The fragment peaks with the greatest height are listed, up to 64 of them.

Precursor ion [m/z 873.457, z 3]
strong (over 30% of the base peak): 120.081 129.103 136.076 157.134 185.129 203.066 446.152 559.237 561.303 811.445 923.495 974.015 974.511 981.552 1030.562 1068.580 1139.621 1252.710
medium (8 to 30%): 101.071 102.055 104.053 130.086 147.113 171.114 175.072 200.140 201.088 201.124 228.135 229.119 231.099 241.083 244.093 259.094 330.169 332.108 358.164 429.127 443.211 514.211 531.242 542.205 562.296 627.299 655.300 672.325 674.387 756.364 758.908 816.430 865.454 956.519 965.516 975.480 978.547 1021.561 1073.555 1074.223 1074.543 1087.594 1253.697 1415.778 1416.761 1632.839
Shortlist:
1) SDENLLTTLDTYLASGIHIGTQQK, probability 0.99
PTMs: none
Calculated mass: 2617.3235 Da
Cleavages seen: 17 of 23
Taxon: Methanococcus maripaludis
Peak annotations:
* 101.07 = Imm-Q
* 102.06 = Imm-E
* 129.10 = y1-H2O+
* 130.09 = y1-NH3+
* 136.08 = Imm-Y
* 147.11 = y1+
* 157.13 = int. LA-CO
* 171.11 = int. GI
* 175.07 = a2+
* 185.13 = int. LA
* 200.14 = int. NL-CO
* 201.12 = int. LD-CO
* 203.07 = b2+
* 228.14 = int. NL
* 229.12 = int. LD
* 244.09 = int. EN
* 330.17 = int. TLD
* 332.11 = b3+
* 429.13 = b4-NH3+
* 446.15 = b4+
* 531.24 = a5+
* 542.21 = b5-NH3+
* 559.24 = b5+
* 561.30 = y5+
* 655.30 = b6-NH3+
* 672.33 = b6+
* 674.39 = y6+
* 758.91 = y14++
* 811.45 = y7+
* 816.43 = y15++
* 923.50 = y17++
* 965.52 = y18-NH3++
* 974.02 = y18++
* 974.51 = y18++ iso1
* 981.55 = y9+
* 1021.56 = y19-H2O++
* 1030.56 = y19++
* 1068.58 = y10+
* 1139.62 = y11+
* 1252.71 = y12+
* 1415.78 = y13+

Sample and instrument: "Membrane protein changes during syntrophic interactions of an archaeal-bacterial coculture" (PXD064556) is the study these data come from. Species listed for the study: Nitratidesulfovibrio vulgaris str. Hildenborough and Methanococcus maripaludis S2. Conditions of this sample: treatment: monoculture; material: whole cells; medium: CCMA medium, anaerobic, 37 °C; time: stationary phase. Digest: trypsin. The fragmentation method was HCD, and the measurements were made on Orbitrap Exploris 480.